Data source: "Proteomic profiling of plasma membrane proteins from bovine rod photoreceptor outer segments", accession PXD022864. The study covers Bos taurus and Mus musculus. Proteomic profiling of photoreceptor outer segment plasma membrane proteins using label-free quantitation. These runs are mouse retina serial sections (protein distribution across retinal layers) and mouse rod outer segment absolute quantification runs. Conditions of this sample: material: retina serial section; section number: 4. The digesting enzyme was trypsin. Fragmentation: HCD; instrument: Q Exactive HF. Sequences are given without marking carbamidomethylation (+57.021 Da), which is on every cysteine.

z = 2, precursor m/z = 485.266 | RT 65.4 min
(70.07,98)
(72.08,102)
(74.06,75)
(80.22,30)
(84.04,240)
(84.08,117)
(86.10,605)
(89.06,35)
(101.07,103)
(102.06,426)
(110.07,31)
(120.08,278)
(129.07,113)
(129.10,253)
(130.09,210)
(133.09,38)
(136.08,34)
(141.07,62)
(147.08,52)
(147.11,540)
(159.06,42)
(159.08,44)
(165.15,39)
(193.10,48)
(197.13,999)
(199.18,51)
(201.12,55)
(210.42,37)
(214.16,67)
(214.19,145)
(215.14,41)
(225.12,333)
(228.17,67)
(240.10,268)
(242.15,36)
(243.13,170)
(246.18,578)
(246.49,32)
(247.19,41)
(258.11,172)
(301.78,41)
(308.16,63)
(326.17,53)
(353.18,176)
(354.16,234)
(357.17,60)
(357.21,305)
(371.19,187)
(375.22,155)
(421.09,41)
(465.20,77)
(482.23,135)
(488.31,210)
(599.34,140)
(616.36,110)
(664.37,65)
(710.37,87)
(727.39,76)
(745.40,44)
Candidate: [Gln->pyro-Glu]-QLEQLEVK 99%
Formula: C43H72N10O15
Share of listed intensity explained: 79%
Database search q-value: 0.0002
Source protein: Rootletin (Crocc, Q8CJ40)
Protein's organism: Mus musculus
Neutral mass: 968.517 Da
Residues whose order the peaks leave open: Q1-L2
Labelled peaks:
Imm-V	72.08
a1	84.04
Imm-K-NH3	84.08
Imm-L/I	86.10
Imm-Q	101.07
Imm-E	102.06
y1-H2O	129.10
y1-NH3	130.09
y1	147.11
a2	197.13
int LE-CO	215.14
b2	225.12
y2-H2O	228.17
int EQ-H2O	240.10
int QL	242.15
int LE	243.13
y2	246.18
int EQ	258.11
a3	326.17
int LEQ-H2O	353.18
b3	354.16
y3-H2O	357.21
int LEQ	371.19
y3	375.22
b4-NH3	465.20
b4	482.23
y4	488.31
y5-NH3	599.34
y5	616.36
y6-H2O	727.39